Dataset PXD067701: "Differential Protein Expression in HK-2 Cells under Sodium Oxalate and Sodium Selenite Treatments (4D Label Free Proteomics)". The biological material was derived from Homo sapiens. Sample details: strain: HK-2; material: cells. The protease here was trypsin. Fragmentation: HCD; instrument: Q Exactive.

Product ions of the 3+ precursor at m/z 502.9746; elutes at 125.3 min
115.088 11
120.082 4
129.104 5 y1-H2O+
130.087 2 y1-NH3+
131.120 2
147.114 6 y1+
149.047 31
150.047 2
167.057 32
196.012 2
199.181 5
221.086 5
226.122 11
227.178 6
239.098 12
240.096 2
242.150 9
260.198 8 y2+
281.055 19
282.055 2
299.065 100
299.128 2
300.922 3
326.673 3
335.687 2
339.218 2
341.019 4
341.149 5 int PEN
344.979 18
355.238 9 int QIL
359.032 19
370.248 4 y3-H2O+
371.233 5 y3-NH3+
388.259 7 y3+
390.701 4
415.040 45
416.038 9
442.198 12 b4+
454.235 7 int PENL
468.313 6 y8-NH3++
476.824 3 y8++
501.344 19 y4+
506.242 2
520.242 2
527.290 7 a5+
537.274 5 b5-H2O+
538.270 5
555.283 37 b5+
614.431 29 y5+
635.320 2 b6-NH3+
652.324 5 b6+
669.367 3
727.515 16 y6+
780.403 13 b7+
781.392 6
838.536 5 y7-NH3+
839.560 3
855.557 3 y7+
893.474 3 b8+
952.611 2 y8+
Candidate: TPENLPQILLQLK
Conf.: secure, 99%
Chemical formula: C69H119N17O20 | Theoretical neutral mass: 1505.8817 Da | Error: +13.4 ppm | Share of listed intensity explained: 37% | Residues the ladder does not order: T1-N4